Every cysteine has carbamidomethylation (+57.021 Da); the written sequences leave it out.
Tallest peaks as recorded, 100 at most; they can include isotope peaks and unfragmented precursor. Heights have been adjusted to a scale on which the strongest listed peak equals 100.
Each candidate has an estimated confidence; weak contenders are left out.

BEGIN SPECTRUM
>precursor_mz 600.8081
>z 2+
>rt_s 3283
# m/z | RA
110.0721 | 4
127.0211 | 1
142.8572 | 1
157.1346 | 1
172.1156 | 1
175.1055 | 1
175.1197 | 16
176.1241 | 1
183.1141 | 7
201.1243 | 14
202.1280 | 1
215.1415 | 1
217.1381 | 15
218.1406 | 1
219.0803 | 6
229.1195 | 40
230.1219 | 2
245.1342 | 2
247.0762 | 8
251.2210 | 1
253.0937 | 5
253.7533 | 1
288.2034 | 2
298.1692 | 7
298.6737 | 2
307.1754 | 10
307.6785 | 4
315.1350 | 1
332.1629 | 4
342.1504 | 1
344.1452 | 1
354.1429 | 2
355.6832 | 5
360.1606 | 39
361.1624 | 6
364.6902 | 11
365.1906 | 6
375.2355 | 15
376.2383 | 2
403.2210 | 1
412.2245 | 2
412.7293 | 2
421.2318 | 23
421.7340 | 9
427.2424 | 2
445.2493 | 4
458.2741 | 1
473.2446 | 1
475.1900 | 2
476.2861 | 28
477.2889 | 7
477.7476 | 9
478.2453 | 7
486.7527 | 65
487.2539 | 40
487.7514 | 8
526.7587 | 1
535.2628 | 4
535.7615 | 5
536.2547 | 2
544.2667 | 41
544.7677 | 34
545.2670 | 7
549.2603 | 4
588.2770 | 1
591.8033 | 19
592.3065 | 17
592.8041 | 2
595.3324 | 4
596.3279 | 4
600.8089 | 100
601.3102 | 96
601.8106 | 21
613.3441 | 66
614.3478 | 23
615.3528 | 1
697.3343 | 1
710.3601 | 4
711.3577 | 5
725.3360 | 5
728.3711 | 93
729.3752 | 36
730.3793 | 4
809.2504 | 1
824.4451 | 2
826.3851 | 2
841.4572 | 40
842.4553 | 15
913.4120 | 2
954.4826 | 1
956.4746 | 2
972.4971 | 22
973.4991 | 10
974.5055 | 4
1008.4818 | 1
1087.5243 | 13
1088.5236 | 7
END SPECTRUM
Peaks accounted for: 175.1197 y1+ +R, 288.2034 y2+ +I, 375.2355 y3+ +S, 476.2861 y4+ +T, 613.3441 y5+ +H, 307.1754 y5++, 728.3711 y6+ +D, 364.6902 y6++, 841.4572 y7+ +I, 421.2318 y7++, 972.4971 y8+ +M, 486.7527 y8++, 1087.5243 y9+ +D, 544.2667 y9++, 229.1195 b2+ +LD, 360.1606 b3+ +M, 473.2446 b4+ +I, 588.2770 b5+ +D, 725.3360 b6+ +H, 826.3851 b7+ +T, 913.4120 b8+ +S, 458.2741 y4-H2O+, 595.3324 y5-H2O+, 298.1692 y5-H2O++, 710.3601 y6-H2O+, 355.6832 y6-H2O++, 412.2245 y7-H2O++, 954.4826 y8-H2O+, 477.7476 y8-H2O++, 535.2628 y9-H2O++, 342.1504 b3-H2O+, 1008.4818 b9-H2O+, 201.1243 a2+, 332.1629 a3+, 445.2493 a4+, 697.3343 a6+, 591.8033 p-H2O++, 600.8089 p++, 217.1381 int. MI-CO, 219.0803 int. DM-CO, 245.1342 int. MI, 247.0762 int. DM, 253.0937 int. DH, 354.1429 int. DHT, 475.1900 int. DMID, 110.0721 Imm-H, 176.1241 y1+ 13C, 202.1280 a2+ 13C, 218.1406 int. MI-CO 13C, 230.1219 b2+ 13C, 298.6737 y5-H2O++ 13C, 307.6785 y5++ 13C, 361.1624 b3+ 13C, 365.1906 y6++ 13C, 376.2383 y3+ 13C, 421.7340 y7++ 13C, 477.2889 y4+ 13C, 478.2453 y8-H2O++ 13C, 487.2539 y8++ 13C, 487.7514 y8++ 13C2, 535.7615 y9-H2O++ 13C, 544.7677 y9++ 13C, 545.2670 y9++ 13C2, 592.3065 p-H2O++ 13C, 592.8041 p-H2O++ 13C2, 601.3102 p++ 13C, 601.8106 p++ 13C2, 614.3478 y5+ 13C, 615.3528 y5+ 13C2, 729.3752 y6+ 13C, 730.3793 y6+ 13C2, 842.4553 y7+ 13C, 973.4991 y8+ 13C, 974.5055 y8+ 13C2, 1088.5236 y9+ 13C
Possible identities:
1) LDMIDHTSIR	firm, 99%
Mods: none | Monoisotopic mass: 1199.5969 Da | Precursor mass error: +4.0 ppm | Source protein: Uncharacterized protein C3orf62 (C3orf62, Q6ZUJ4) | Location: 176-185 | Observed mass: 1199.602 Da | Order taken from the database: none

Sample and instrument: The sample was taken from Homo sapiens. Fragmentation: HCD.